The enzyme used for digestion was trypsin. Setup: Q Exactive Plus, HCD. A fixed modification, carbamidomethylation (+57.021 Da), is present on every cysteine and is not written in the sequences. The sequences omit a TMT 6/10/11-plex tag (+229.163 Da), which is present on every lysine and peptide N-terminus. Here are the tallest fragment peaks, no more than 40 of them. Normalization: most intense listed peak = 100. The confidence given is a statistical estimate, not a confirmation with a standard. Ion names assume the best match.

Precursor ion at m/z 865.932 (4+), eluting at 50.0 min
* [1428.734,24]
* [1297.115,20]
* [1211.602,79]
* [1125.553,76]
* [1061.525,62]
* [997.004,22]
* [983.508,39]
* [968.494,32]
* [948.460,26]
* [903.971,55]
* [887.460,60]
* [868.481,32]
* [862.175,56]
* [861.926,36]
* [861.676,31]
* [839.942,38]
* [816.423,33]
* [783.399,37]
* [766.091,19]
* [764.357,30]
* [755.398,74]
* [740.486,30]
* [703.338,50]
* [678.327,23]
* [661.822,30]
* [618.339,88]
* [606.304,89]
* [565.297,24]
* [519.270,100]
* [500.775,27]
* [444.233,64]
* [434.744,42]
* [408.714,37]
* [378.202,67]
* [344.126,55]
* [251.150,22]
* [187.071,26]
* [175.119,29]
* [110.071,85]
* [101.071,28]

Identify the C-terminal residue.
Arginine (R).

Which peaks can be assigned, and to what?
101.071 (Imm-Q), 110.071 (Imm-H), 175.119 (y(1)), 187.071 (internal EG), 251.150 (internal HL), 344.126 (internal PMD), 378.202 (y(6)(2+)), 434.744 (y(7)(2+)), 519.270 (y(4)), 606.304 (y(10)(2+)), 618.339 (y(5)), 661.822 (y(11)-NH3(2+)), 678.327 (y(17)(3+)), 703.338 (b(6)), 755.398 (y(6)), 783.399 (b(14)(2+)), 816.423 (b(7)), 839.942 (b(15)(2+)), 861.676 (parent-NH3(4+)), 861.926 (parent-NH3(4+) iso1), 862.175 (parent-NH3(4+) iso2), 868.481 (y(7)), 887.460 (b(8)), 903.971 (b(16)(2+)), 948.460 (y(16)(2+)), 968.494 (b(17)(2+)), 983.508 (y(8)), 997.004 (b(18)(2+)), 1061.525 (b(19)(2+)), 1125.553 (b(20)(2+)), 1211.602 (y(10)), 1297.115 (b(23)(2+)), 1428.734 (b(13))

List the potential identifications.
ACAGGGLALEALDHLQEGEQPMDLHVACLR (prob. 99%)

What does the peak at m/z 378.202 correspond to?
The ion observed at m/z 378.202 is y(6)(2+). It represents the last 6 residues (HVACLR), charge 2+.

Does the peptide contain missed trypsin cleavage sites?
No.

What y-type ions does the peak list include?
y1, y4, y5, y6, y7, y8, y10, y16 and y17.

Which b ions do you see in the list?
b6, b7, b8, b13, b14, b15, b16, b17, b18, b19, b20 and b23.